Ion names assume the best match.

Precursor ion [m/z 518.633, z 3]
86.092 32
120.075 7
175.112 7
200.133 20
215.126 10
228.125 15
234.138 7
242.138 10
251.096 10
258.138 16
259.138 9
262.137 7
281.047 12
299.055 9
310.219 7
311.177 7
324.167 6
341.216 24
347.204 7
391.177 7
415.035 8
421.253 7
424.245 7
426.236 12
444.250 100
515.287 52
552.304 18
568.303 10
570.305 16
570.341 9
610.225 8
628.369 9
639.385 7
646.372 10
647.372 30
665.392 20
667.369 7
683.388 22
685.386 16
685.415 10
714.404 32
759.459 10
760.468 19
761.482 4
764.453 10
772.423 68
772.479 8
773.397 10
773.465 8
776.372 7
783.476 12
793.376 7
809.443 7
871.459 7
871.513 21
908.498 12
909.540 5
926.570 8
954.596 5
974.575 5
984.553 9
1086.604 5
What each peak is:
347.204  y3
444.250  y4
515.287  y5
628.369  y6
685.386  y7
772.423  y8
984.553  y10
341.216  b3
683.388  b6
259.138  y2-17
426.236  y4-18
667.369  y7-18
552.304  b5-18
665.392  b6-18
764.453  b7-18
908.498  b9-18
200.133  a2
Proposed sequence: NLIQTLVSGIAPATR [99%]
Chemical formula: C68H120N20O21
Calculated monoisotopic mass: 1552.8937 Da
Share of listed intensity explained: 47%
Cleavages seen: 9 of 14
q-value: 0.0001
Taxon: Homo sapiens
Order not fixed by the main ion series: N1-I3, Q4-T5, A13-R15

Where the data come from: The biological material was derived from Homo sapiens. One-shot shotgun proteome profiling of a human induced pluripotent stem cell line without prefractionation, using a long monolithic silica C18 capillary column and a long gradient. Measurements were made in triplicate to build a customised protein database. Recorded for this sample: strain: 201B7 induced pluripotent stem cell line (passage 32); material: cell lysate tryptic digest. Digestion was done with trypsin. Instrument of acquisition: TripleTOF 5600.